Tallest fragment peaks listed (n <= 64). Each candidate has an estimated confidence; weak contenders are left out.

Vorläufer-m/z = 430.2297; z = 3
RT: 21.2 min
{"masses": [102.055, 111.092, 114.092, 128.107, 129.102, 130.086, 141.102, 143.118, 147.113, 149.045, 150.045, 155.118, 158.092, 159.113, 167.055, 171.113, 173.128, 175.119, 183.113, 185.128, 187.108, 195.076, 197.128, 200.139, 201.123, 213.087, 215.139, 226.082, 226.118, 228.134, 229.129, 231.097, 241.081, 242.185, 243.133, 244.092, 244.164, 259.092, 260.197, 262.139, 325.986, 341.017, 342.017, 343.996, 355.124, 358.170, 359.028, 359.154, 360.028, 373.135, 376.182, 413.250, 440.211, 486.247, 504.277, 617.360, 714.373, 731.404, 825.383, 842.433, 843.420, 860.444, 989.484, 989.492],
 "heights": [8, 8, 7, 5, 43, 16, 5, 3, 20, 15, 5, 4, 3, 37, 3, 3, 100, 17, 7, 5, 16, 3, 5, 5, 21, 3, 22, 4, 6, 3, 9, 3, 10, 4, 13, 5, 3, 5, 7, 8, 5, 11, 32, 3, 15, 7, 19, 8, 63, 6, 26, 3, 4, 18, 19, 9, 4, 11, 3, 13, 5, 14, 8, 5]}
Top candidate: VSLEENIKNDK
Confidence in the match: 99%
Formula: C54H93N15O21; Calculated monoisotopic mass: 1287.6670 Da; Error: +0.2 ppm; Matched intensity: 40%; Protein match: Uncharacterized protein (BG04_3628, A0A0B6AL41); Position in protein: 27-37; Species: Priestia megaterium; Stretches of unproven order: V1-S2
Fragment assignments: 102.055: imm(E), 129.102: y(1)-H2O+, 130.086: y(1)-NH3+, 147.113: y(1)+, 159.113: a(2)+, 187.108: b(2)+, 262.139: y(2)+, 355.124: EEN-H2O internal, 358.170: y(3)-H2O+, 359.154: y(3)-NH3+, 373.135: EEN internal, 376.182: y(3)+, 486.247: y(8)-H2O++, 504.277: y(4)+, 617.360: y(5)+, 714.373: y(6)-NH3+, 731.404: y(6)+, 842.433: y(7)-H2O+, 843.420: y(7)-NH3+, 860.444: y(7)+, 989.492: y(8)+

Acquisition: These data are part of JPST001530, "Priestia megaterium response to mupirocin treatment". The sample was obtained from Priestia megaterium NBRC 15308 = ATCC 14581. Recorded for this sample: strain: NBRC 15308 (ATCC 14581). Protein digestion was performed with trypsin. The instrument used was Q Exactive.